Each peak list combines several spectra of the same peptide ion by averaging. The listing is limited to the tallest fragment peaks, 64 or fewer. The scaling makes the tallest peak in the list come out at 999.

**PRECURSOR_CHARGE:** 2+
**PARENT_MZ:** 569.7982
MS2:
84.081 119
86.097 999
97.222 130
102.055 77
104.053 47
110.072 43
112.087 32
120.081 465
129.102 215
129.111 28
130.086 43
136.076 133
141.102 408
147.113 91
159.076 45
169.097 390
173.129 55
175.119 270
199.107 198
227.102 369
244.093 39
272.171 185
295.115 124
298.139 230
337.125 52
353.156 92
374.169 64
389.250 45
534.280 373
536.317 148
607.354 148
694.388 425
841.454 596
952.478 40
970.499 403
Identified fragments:
y1 +R 175.119
y3 +LT 389.250
y4 +F 536.317
y5 +A 607.354
y6 +S 694.388
y7 +F 841.454
y8 +E 970.499
y9++ +P 534.280
b2 +AP 169.097
b3 +E 298.139
a2 141.102
SA internal 159.076
PE-CO internal 199.107
PE internal 227.102
PEF internal 374.169
imm. L/I 86.097
imm. E 102.055
imm. R-NH3 112.087
imm. F 120.081
imm. R 129.111
Call: APEFSAFLTR
Est. probability: 99%
Next best: -
Theoretical neutral mass: 1137.5819 Da
Bonds covered: 8 of 9
Protein match: Uncharacterized protein YjiN (yjiN, P39385)
Position in protein: 358-367

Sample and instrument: The sample derives from Escherichia coli. Dissociation method: HCD.